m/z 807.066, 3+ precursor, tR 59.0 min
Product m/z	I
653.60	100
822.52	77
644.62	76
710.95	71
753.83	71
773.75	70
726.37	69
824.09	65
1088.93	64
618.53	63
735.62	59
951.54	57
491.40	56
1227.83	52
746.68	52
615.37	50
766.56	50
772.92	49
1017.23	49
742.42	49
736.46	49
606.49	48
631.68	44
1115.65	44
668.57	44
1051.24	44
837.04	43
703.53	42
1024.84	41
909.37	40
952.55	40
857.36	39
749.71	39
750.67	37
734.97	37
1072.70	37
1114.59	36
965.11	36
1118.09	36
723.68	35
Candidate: GKLAAQVAHASLSAYEDTDSQTR (90%)
Formula: C101H163N31O38; Backbone bonds with an ion: 8 of 22; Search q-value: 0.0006
Marked peaks:
653.60: b14++
822.52: y7
951.54: y8
491.40: y4
606.49: y5
668.57: b7
952.55: y8 isotope
857.36: b17++
734.97: b15++
1072.70: b21++
1114.59: y9
965.11: b19++

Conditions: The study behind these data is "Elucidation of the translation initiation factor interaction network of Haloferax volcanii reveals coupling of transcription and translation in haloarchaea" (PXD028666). The material is from Haloferax volcanii. Protein cleavage by trypsin. Instrument: LTQ Orbitrap Velos (fragmentation by CID). Fragments were measured at unit resolution, so match them within 0.5 m/z.